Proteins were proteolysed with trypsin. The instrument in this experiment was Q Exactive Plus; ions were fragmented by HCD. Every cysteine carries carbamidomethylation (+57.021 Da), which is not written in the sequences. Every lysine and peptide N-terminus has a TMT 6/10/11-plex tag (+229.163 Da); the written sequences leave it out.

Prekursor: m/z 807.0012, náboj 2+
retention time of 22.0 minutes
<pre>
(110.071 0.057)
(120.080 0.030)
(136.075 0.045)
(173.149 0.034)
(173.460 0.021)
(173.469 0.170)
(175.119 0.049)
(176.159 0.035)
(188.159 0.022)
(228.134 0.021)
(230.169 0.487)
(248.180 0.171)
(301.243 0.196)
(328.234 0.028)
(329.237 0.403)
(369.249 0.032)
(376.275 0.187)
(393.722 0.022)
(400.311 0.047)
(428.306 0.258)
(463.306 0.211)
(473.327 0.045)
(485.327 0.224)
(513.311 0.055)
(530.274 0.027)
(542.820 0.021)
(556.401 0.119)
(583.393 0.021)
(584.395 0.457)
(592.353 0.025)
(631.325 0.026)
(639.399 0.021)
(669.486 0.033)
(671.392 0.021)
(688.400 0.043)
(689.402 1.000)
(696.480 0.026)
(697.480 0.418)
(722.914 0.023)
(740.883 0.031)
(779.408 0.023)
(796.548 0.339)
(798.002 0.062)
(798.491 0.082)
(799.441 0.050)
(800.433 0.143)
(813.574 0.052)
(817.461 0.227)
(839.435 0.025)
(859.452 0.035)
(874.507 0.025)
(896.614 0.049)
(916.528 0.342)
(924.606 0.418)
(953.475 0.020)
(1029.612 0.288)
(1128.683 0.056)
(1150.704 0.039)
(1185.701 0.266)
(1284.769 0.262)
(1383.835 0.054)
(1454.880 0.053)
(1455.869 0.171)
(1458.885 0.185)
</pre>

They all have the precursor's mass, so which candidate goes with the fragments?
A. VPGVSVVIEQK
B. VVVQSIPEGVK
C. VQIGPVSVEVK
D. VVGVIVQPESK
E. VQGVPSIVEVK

Candidate D. Ion matches (b and y): 3 for A, 5 for B, 3 for C, 18 for D and 3 for E.

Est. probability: 0.99
Ion assignments:
  228.13 int(VQ)
  230.17 cleaved tag
  301.24 a1
  329.24 b1
  369.25 int(VGVI)
  376.28 y1
  400.31 a2
  428.31 b2
  463.31 y2
  485.33 b3
  556.40 a4
  584.40 b4
  592.35 y3
  669.49 a5
  671.39 y4-H2O
  689.40 y4
  697.48 b5
  796.55 b6
  798.00 precursor-H2O++
  798.49 precursor-NH3++
  800.43 y5-NH3
  817.46 y5
  896.61 a7
  916.53 y6
  924.61 b7
  1029.61 y7
  1128.68 y8
  1150.70 b9
  1185.70 y9
  1284.77 y10